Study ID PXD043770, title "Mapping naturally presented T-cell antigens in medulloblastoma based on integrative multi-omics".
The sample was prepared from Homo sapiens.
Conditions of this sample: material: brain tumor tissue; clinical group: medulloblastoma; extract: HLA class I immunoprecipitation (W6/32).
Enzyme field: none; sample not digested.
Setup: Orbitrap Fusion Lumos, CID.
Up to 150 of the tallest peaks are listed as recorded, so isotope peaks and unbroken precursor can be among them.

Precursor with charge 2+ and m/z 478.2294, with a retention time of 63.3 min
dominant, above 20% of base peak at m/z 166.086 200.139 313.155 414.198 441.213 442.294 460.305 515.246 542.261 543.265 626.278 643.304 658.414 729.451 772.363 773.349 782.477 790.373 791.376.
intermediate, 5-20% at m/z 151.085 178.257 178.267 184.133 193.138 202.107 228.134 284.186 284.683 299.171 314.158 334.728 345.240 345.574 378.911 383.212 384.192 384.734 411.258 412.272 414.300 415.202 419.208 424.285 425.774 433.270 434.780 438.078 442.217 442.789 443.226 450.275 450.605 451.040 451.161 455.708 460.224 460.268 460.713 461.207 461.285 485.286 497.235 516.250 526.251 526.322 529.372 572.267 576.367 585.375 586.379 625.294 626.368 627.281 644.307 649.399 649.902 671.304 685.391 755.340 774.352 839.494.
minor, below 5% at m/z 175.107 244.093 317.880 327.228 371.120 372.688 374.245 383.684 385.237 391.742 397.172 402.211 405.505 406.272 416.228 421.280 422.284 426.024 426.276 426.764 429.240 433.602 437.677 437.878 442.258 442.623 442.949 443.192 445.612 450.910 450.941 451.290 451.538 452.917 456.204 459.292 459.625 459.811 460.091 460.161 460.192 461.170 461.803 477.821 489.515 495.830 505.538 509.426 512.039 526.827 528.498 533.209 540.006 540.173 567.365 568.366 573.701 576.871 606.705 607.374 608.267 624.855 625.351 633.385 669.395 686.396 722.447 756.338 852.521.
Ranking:
#1 VANETGAFF [0.99]
Calculated monoisotopic mass: 954.4447 Da | Precursor mass error: -0.5 ppm | Cleavages seen: 6 of 8 | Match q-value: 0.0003 | Protein: Transitional endoplasmic reticulum ATPase (VCP, P55072) | Protein positions: 258-266 | Order not shown by the fragments: V1-N3
Labelled peaks: 166.086 = y1 | 313.155 = y2 | 384.192 = y3 | 441.213 = y4 | 542.261 = y5 | 671.304 = y6 | 414.198 = b4 | 515.246 = b5 | 572.267 = b6 | 643.304 = b7 | 790.373 = b8 | 397.172 = b4-NH3 | 497.235 = b5-H2O | 625.294 = b7-H2O | 626.278 = b7-NH3 | 772.363 = b8-H2O | 773.349 = b8-NH3 | 244.093 = NE internal | 314.158 = y2 iso1 | 415.202 = b4 iso1 | 442.217 = y4 iso1 | 516.250 = b5 iso1 | 543.265 = y5 iso1 | 627.281 = b7-NH3 iso1 | 644.307 = b7 iso1 | 774.352 = b8-NH3 iso1 | 791.376 = b8 iso1